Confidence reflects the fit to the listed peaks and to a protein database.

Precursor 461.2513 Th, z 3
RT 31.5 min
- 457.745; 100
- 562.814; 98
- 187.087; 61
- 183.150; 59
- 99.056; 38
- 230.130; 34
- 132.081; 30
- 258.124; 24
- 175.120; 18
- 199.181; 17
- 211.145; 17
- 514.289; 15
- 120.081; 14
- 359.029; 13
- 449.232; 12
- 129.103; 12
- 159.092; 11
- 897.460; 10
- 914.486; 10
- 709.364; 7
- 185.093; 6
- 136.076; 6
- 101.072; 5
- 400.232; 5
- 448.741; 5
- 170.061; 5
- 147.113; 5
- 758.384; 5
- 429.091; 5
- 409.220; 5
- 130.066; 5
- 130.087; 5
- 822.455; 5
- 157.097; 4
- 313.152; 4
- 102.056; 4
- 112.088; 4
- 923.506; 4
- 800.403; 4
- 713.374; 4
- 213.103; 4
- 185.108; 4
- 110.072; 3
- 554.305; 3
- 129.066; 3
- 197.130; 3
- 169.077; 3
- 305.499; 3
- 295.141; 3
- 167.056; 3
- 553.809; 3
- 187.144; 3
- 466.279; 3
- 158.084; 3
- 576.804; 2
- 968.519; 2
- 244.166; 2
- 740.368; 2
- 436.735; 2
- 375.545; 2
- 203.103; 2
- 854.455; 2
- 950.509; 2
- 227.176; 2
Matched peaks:
y1 +R 175.120
y3 +PQ 400.232
y7^2 409.220
y8 +P 914.486
y8^2 457.745
y9^2 +L 514.289
y10^2 +P 562.814
y10^3 375.545
b2 +AW 258.124
y6-NH3 713.374
y7-NH3 800.403
y8-NH3 897.460
y8-H2O^2 448.741
y8-NH3^2 449.232
y10-H2O^2 553.809
y10-NH3^2 554.305
a2 230.130
PS-CO internal 157.097
PL-CO internal 183.150
PS internal 185.093
PL internal 211.145
Imm-Q 101.072
Imm-R-NH3 112.088
Imm-W 159.092
Ranking:
1) AWPLPSSSRPQR (prob. 99%)
Modified residues: none | Matched intensity: 60% | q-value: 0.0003 | Protein match: Tight junction-associated protein 1 (TJAP1, Q5JTD0) | Location: 519-530 | Protein's organism: Homo sapiens | Order not shown by the fragments: A1-W2, S6-R9, P10-Q11

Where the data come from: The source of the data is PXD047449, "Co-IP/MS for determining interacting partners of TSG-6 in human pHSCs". Sample species: Homo sapiens. Digested with trypsin. The peptide ions were fragmented by HCD; the mass spectrometer was Orbitrap Fusion.